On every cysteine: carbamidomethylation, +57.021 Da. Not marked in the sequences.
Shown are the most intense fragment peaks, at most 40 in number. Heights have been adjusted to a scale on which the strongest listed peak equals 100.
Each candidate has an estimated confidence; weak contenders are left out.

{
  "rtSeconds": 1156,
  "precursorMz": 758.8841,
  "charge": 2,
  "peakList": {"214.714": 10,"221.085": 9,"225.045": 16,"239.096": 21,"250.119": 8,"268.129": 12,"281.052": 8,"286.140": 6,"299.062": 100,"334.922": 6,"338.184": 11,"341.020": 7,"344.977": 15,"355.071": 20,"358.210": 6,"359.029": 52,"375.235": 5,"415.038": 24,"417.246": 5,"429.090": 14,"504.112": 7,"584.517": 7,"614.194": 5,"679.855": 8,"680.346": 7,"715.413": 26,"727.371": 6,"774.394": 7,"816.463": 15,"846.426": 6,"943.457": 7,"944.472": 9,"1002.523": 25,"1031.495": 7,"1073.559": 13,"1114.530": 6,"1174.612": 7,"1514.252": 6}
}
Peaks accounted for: 375.235: y2, 715.413: y6, 816.463: y7, 1002.523: y9, 1073.559: y10, 1174.612: y11, 679.855: y13^2, 358.210: y2-NH3
Potential peptides:
1) ASPSTAGETPSGVK[+72.0211]R 0.85
Modifications: lactylation on K14
Chemical formula: C62H105N19O25
Theoretical neutral mass: 1515.7529 Da
Error: +0.5 ppm
Bonds covered: 7 of 14
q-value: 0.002
Organism: Homo sapiens
Precursor neutral mass: 1515.754 Da
Residues whose order the peaks leave open: A1-S2, P3-S4, G7-E8, P10-V13, K14-R15

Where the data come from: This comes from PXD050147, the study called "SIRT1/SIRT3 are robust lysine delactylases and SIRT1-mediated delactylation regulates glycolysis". The sample analysed here came from Homo sapiens. Proteolysis: trypsin. The fragmentation method was HCD, and the measurements were made on Q Exactive HF.